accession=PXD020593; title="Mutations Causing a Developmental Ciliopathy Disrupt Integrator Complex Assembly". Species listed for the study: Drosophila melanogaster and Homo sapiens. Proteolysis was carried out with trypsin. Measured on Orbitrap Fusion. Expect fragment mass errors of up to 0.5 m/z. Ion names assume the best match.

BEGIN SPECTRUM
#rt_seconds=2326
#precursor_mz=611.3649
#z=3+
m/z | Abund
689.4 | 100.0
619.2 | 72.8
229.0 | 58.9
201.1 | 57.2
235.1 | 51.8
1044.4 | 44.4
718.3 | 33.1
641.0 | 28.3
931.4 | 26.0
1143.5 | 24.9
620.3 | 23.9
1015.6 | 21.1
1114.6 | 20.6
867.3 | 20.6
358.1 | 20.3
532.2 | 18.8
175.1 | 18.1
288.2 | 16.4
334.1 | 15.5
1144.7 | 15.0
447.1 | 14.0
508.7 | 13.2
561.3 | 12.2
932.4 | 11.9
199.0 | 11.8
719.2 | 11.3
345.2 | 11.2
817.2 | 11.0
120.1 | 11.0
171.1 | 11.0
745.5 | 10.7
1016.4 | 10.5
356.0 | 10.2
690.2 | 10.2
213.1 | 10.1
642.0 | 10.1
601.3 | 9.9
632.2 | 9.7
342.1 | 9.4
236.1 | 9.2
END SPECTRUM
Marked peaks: y1 (175.1); a2 or y3(2+) (201.1); b2 (229.0); y2 (288.2); b3 (342.1); b6(2+) (345.2); b9(2+) (508.7); y4 (532.2); y5-18 (601.3); y5 (619.2); y5 M+1 (620.3); y11(2+) (641.0); y12(2+) (689.4); y6 (718.3); y6 M+1 (719.2); y15(2+) (867.3); y8 (931.4); y8 M+1 (932.4); b9 (1015.6); b9 M+1 (1016.4); y9 (1044.4); b10 (1114.6); y10 (1143.5); y10 M+1 (1144.7)
Suggested sequence: VELLPHVINVVSMLLR, very high
Formula: C84H146N22O21S | Calculated monoisotopic mass: 1831.0754 Da | Explained intensity: 75% | Backbone bonds with an ion: 14 of 15 | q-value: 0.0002 | Protein: Symplekin (Sym, Q8MSU4) | Protein's organism: Drosophila melanogaster | Observed mass: 1831.073 Da | Order taken from the database: M13-L14